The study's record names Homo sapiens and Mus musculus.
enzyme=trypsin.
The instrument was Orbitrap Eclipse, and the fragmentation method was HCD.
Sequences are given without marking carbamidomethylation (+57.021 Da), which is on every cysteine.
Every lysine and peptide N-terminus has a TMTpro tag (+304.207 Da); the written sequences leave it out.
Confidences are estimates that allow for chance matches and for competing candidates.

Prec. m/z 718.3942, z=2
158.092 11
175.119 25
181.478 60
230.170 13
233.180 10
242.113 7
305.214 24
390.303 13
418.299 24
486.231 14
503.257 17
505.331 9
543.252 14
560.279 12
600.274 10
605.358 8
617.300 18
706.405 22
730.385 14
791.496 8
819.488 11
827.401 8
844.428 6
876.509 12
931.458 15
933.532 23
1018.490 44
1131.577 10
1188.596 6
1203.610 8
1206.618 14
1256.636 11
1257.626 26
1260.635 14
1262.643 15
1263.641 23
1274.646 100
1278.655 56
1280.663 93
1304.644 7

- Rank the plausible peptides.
  LSSNLGGPGSSR (very strong, 99%)

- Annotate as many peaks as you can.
  y11	1018.490
y1	175.119
tag ion	305.214
b1	418.299
b7	933.532
b4	706.405
y7	617.300
y5	503.257
y10	931.458
y5-NH3	486.231
y8	730.385
y6-NH3	543.252
a1	390.303
b6	876.509
y6	560.279
y1-NH3	158.092
b5	819.488
y7-NH3	600.274
b2	505.331
y9-NH3	827.401
a5	791.496
internal-PGS	242.113
y9	844.428

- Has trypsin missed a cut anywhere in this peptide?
  No.

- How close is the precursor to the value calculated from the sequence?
  The computed m/z is 718.3948; the error is therefore -0.9 ppm.

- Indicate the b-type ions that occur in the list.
  b1, b2, b4, b5, b6 and b7.

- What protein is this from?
  Protein PRRC2A (PRRC2A, P48634, Homo sapiens), residues 2064 to 2075; number of other genes with the same peptide: 1.